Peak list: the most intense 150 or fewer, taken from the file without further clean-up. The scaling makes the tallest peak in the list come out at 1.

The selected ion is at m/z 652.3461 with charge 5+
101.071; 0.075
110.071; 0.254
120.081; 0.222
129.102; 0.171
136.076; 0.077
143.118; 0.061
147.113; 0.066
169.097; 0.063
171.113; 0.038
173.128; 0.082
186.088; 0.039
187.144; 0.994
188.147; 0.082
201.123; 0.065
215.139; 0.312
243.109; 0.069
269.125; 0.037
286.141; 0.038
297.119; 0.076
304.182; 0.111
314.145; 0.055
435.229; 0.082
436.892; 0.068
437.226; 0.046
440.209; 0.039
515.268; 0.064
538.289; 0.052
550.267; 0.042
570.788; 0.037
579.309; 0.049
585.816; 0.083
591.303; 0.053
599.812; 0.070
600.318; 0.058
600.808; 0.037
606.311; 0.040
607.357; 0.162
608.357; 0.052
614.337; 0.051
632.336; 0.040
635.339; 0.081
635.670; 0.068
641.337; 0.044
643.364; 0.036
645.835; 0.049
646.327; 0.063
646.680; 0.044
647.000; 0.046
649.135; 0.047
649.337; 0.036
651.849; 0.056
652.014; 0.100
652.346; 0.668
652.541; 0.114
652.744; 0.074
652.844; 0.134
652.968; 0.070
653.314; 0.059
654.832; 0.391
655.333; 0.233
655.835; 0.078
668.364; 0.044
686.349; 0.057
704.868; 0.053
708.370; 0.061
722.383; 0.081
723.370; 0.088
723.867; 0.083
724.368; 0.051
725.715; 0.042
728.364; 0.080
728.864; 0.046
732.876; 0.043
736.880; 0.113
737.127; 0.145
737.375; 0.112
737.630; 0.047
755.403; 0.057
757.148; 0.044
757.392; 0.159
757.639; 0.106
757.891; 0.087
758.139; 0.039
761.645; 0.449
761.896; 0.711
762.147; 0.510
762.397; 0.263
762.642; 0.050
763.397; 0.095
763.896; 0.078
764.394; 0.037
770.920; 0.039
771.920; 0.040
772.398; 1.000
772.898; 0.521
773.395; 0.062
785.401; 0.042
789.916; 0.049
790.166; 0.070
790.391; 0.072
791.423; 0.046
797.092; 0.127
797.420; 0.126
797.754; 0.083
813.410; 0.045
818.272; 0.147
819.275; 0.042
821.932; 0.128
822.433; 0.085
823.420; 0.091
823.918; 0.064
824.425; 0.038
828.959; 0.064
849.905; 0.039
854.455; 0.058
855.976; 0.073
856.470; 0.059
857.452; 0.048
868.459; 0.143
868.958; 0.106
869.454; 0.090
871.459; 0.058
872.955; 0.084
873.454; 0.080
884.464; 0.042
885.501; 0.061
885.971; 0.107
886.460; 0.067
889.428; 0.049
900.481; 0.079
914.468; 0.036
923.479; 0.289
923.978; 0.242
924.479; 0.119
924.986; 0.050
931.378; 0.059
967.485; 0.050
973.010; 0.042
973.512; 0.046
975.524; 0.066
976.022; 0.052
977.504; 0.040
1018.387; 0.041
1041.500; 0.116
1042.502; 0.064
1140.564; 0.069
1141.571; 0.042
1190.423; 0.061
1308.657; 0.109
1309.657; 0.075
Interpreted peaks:
* 147.113 = y1
* 607.357 = y5
* 304.182 = y5(2+)
* 722.383 = y6
* 435.229 = y7(2+)
* 1041.500 = y9
* 1140.564 = y10
* 570.788 = y10(2+)
* 606.311 = y11(2+)
* 1308.657 = y12
* 654.832 = y12(2+)
* 436.892 = y12(3+)
* 823.420 = y15(2+)
* 872.955 = y16(2+)
* 923.479 = y17(2+)
* 973.010 = y18(2+)
* 215.139 = b2
* 900.481 = b8
* 538.289 = b15(3+)
* 857.452 = b16(2+)
* 975.524 = b18(2+)
* 797.092 = b23(3+)
* 129.102 = y1-H2O
* 914.468 = y17-H2O(2+)
* 187.144 = a2
* 652.346 = precursor(5+)
* 101.071 = Imm-Q
* 110.071 = Imm-H
* 120.081 = Imm-F
* 188.147 = a2+i
* 437.226 = y12(3+)+i
* 608.357 = y5+i
* 652.541 = precursor(5+)+i
* 652.744 = precursor(5+)+2i
* 655.333 = y12(2+)+i
* 655.835 = y12(2+)+2i
* 797.420 = b23(3+)+i
* 797.754 = b23(3+)+2i
* 823.918 = y15(2+)+i
* 824.425 = y15(2+)+2i
* 873.454 = y16(2+)+i
* 923.978 = y17(2+)+i
* 924.479 = y17(2+)+2i
* 924.986 = y17(2+)+3i
* 973.512 = y18(2+)+i
* 976.022 = b18(2+)+i
* 1042.502 = y9+i
* 1141.571 = y10+i
* 1309.657 = y12+i
Proposed peptide: TLVESRVDGKNNVTVTVHPAVGDFDGFQKK (secure, 99%)
Mods: none; Formula: C143H229N41O46; Calculated monoisotopic mass: 3256.6840 Da; Precursor mass error: +3.1 ppm; Matched intensity: 41%; Protein: Glycoside hydrolase family 31 (Amuc_1008, B2UQU9); Organism: Akkermansia muciniphila; Measured neutral mass: 3256.694 Da; Residues whose order the peaks leave open: T1-L2, V3-D8, G9-N12, V17-H18, G22-D23, G26-K29

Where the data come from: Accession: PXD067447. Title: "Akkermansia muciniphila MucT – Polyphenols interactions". The sample was sourced from Akkermansia muciniphila ATCC BAA-835. Sample conditions: strain: MucT (ATCC BAA-835); material: cells; medium: basal medium; treatment: vehicle control; time: 21 h. Peptides were produced with trypsin as the protease. Instrument: Orbitrap Exploris 480 (fragmentation by HCD).